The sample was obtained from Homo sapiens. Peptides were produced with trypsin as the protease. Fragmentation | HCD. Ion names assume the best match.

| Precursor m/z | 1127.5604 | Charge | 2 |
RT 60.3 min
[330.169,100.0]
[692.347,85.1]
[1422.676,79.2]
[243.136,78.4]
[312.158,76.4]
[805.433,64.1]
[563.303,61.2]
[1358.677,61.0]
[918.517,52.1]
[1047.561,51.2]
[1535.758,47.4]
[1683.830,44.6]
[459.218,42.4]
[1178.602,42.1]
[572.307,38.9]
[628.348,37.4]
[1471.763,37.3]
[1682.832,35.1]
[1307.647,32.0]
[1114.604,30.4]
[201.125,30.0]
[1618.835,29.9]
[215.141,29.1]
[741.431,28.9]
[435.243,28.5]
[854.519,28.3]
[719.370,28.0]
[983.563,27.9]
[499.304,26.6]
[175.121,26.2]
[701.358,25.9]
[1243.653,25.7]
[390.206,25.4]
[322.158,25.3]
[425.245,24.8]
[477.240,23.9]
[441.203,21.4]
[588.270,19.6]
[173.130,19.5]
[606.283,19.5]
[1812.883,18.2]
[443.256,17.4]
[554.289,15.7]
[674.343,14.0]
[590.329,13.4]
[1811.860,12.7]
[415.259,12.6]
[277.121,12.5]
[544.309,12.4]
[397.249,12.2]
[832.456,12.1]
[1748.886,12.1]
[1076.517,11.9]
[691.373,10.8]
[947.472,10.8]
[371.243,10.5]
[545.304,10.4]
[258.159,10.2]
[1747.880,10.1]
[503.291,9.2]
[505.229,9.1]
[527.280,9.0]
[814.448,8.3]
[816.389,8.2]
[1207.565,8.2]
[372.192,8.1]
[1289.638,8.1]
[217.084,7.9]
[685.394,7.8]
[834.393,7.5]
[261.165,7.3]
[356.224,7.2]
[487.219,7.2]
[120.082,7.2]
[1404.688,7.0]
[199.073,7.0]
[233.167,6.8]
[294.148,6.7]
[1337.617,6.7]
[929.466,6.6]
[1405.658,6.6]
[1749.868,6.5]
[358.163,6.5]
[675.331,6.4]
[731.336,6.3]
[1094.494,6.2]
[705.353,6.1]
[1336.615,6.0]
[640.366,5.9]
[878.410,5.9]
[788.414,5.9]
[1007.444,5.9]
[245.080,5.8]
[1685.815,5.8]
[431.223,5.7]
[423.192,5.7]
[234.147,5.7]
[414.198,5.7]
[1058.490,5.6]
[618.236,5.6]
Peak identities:
  175.121 y1 +R
  322.158 y2 +M(ox)
  435.243 y3 +L
  563.303 y4 +Q
  692.347 y5 +E
  805.433 y6 +L
  918.517 y7 +L
  1047.561 y8 +E
  1178.602 y9 +M
  1307.647 y10 +E
  1422.676 y11 +D
  1535.758 y12 +L
  1682.832 y13 +F
  1811.860 y14 +E
  243.136 b2 +IE
  330.169 b3 +S
  443.256 b4 +L
  719.370 b6 +EF
  832.456 b7 +L
  1076.517 b9 +DE
  1207.565 b10 +M
  1336.615 b11 +E
  258.159 y2-CH4SO
  371.243 y3-CH4SO
  499.304 y4-CH4SO
  628.348 y5-CH4SO
  741.431 y6-CH4SO
  854.519 y7-CH4SO
  983.563 y8-CH4SO
  1114.604 y9-CH4SO
  1243.653 y10-CH4SO
  1289.638 y10-H2O
  1358.677 y11-CH4SO
  1405.658 y11-NH3
  1471.763 y12-CH4SO
  1618.835 y13-CH4SO
  1747.880 y14-CH4SO
  312.158 b3-H2O
  425.245 b4-H2O
  554.289 b5-H2O
  701.358 b6-H2O
  814.448 b7-H2O
  929.466 b8-H2O
  215.141 a2
  415.259 a4
  691.373 a6
  173.130 internal SL-CO
  199.073 internal ES-H2O
  201.125 internal SL
  217.084 internal ES
  233.167 internal FL-CO
  245.080 internal DE
  261.165 internal FL
  277.121 internal EF
  356.224 internal ELL
  358.163 internal LDE
  390.206 internal LEF
  477.240 internal SLEF
  503.291 internal LEFL
  120.082 immonium F
  1337.617 b11 M+1
  1683.830 y13 M+1
  1748.886 y14-CH4SO M+1
Sequence: IESLEFLDEMELLEQLM(ox)R (confidence 0.99)
Mods: oxidation on M17
Formula: C98H160N22O34S2
Share of listed intensity explained: 81%
Measured neutral mass: 2253.106 Da
Residues whose order the peaks leave open: I1-E2